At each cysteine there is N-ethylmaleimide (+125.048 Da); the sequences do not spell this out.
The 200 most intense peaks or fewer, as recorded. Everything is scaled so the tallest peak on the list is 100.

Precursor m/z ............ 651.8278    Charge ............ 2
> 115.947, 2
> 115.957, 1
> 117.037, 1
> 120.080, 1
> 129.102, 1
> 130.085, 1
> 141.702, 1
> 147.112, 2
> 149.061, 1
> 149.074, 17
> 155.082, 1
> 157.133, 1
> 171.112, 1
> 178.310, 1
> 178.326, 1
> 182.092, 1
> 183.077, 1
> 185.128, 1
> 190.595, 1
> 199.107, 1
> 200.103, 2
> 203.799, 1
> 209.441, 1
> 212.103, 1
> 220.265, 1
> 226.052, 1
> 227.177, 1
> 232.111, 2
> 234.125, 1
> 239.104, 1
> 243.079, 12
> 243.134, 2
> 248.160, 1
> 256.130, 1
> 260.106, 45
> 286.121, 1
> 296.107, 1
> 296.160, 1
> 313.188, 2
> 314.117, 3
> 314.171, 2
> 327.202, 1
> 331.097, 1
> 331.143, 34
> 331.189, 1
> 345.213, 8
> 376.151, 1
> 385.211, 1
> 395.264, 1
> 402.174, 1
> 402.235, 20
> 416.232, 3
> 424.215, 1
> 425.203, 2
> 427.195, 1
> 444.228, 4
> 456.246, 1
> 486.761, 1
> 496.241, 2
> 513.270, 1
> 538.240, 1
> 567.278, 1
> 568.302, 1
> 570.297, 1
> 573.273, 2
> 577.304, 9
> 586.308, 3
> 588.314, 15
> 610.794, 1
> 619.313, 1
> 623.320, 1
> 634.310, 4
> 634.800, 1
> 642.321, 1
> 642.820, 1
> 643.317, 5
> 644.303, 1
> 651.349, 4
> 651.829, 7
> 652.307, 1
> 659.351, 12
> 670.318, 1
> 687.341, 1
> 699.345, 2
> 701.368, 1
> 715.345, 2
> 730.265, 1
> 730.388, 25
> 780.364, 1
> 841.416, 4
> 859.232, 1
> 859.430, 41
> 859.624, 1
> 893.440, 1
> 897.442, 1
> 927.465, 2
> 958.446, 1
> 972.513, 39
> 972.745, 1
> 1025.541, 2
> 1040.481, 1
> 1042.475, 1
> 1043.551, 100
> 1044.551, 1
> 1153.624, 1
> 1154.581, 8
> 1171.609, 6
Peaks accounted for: 147.112 y1 +K | 248.160 y2 +T | 345.213 y3 +P | 402.235 y4 +G | 588.314 y5 +W | 659.351 y6 +A | 730.388 y7 +A | 859.430 y8 +E | 972.513 y9 +L | 486.761 y9++ | 1043.551 y10 +A | 1171.609 y11 +Q | 586.308 y11++ | 260.106 b2 +MQ | 331.143 b3 +A | 444.228 b4 +L | 573.273 b5 +E | 644.303 b6 +A | 715.345 b7 +A | 958.446 b9 +WG | 129.102 y1-H2O | 130.085 y1-NH3 | 327.202 y3-H2O | 385.211 y4-NH3 | 570.297 y5-H2O | 642.321 y6-NH3 | 841.416 y8-H2O | 1025.541 y10-H2O | 513.270 y10-H2O++ | 1154.581 y11-NH3 | 577.304 y11-H2O++ | 243.079 b2-NH3 | 314.117 b3-NH3 | 232.111 a2 | 416.232 a4 | 642.820 prec-H2O++ | 643.317 prec-NH3++ | 651.829 prec++ | 155.082 int(GP) | 157.133 int(AL-CO) | 171.112 int(PT-CO) | 185.128 int(AL) | 199.107 int(PT) | 200.103 int(QA) | 243.134 int(LE) | 256.130 int(GPT) | 296.160 int(ALE-H2O) | 313.188 int(QAL) | 314.171 int(ALE) | 1044.551 y10 isotope
Top hit: MQALEAAWGPTK 0.99
Modifications: none
Calculated mass: 1301.6438 Da
Intensity explained: 85%
Bonds covered: 11 of 11
Precursor neutral mass: 1301.641 Da
Stretches of unproven order: none

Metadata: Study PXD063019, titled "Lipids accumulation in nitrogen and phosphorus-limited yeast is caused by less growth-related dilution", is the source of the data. The study's record names Yarrowia lipolytica and Rhodotorula toruloides. Sample details: strain: IFO0880; material: cells; method: label-free data-dependent acquisition, Orbitrap Fusion Lumos. Proteins were proteolysed with trypsin. Fragmentation technique: HCD.